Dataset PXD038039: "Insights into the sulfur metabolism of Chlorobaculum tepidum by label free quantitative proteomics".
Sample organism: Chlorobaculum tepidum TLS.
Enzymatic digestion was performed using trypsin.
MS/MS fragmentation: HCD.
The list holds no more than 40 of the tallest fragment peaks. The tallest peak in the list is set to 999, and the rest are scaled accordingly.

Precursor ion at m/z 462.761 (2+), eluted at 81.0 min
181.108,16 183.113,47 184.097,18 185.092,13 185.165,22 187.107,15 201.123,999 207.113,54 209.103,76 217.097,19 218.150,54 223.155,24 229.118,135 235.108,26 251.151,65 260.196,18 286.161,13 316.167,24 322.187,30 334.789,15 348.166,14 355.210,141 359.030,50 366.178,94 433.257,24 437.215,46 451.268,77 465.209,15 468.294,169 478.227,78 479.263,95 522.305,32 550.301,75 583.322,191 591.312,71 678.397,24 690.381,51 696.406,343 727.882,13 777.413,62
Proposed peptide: DIIDLHAK
How sure: 0.99
Mods: none; Protein match: Oxaloacetate decarboxylase, alpha subunit (oadA, Q8KE56); Protein positions: 97-104; Protein's organism: Chlorobaculum tepidum
Explained peaks:
| m/z | ion |
|---|---|
| 218.150 | y2 |
| 355.210 | y3 |
| 468.294 | y4 |
| 583.322 | y5 |
| 696.406 | y6 |
| 229.118 | b2 |
| 451.268 | y4-NH3 |
| 678.397 | y6-H2O |
| 201.123 | a2 |
| 181.108 | HA-CO internal |
| 209.103 | HA internal |
| 223.155 | LH-CO internal |
| 251.151 | LH internal |
| 322.187 | LHA internal |
| 366.178 | DLH internal |
| 437.215 | DLHA internal |
| 479.263 | IDLH internal |